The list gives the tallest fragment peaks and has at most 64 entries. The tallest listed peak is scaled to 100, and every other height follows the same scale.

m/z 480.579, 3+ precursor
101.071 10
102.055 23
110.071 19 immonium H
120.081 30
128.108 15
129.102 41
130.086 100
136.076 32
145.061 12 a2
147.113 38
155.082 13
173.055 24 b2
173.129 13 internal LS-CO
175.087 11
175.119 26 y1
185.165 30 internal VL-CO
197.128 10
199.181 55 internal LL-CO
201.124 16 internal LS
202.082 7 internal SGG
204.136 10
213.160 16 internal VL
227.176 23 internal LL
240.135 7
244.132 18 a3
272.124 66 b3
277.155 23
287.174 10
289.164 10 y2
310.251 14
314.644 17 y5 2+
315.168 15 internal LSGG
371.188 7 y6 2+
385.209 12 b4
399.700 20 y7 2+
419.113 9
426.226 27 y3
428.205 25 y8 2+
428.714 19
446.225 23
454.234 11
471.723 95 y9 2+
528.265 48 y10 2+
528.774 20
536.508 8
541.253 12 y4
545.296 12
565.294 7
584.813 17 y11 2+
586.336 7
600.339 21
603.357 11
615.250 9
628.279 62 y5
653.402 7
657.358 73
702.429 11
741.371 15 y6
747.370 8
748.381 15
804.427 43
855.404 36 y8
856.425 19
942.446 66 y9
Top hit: DGVLLSGGISDHNR, 99%
Mods: none
Explained intensity: 53%
Protein: Protein sidekick-2 (SDK2, Q58EX2)
Position in protein: 254-267
Organism: Homo sapiens
Precursor neutral mass: 1438.715 Da

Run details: This sample is of Homo sapiens origin. Digestion: trypsin. Peptides were fragmented with HCD.